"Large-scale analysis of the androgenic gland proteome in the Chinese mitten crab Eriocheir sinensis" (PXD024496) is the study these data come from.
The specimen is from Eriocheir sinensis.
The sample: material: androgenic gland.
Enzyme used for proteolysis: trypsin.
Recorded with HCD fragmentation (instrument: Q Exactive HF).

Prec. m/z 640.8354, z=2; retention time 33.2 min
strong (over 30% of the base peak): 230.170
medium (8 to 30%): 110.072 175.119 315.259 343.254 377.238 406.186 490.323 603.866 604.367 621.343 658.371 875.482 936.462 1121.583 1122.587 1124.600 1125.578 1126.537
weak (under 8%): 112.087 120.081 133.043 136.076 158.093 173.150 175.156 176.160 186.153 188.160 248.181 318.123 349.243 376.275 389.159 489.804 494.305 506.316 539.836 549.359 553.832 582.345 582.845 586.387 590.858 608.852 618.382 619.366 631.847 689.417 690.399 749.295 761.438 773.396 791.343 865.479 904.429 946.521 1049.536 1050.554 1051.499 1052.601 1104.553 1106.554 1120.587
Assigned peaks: 112.09 is immonium R-NH3; 120.08 is immonium F; 133.04 is immonium C(cam); 158.09 is y1-NH3; 175.12 is y1; 230.17 is tag ion; 318.12 is y2-NH3; 349.24 is a1; 377.24 is b1; 389.16 is y3-NH3; 406.19 is y3; 490.32 is b2; 618.38 is b3; 689.42 is b4; 791.34 is y7; 875.48 is b6; 904.43 is y8; 946.52 is b7; 1106.55 is b8
Leading candidate: [TMT6plex]-FLQAAN[Deamidated]AC[Carbamidomethyl]R
Match probability: 90%
Alternative assignments: none in contention
Modified residues: a TMT 6/10/11-plex tag on the N-terminus, deamidation on N6 and carbamidomethylation on C8 | Formula: C52[13C]4H90N15[15N]O16S | Calculated monoisotopic mass: 1279.6546 Da | Matched intensity: 40% | Observed mass: 1279.656 Da | Order not shown by the fragments: A5-N6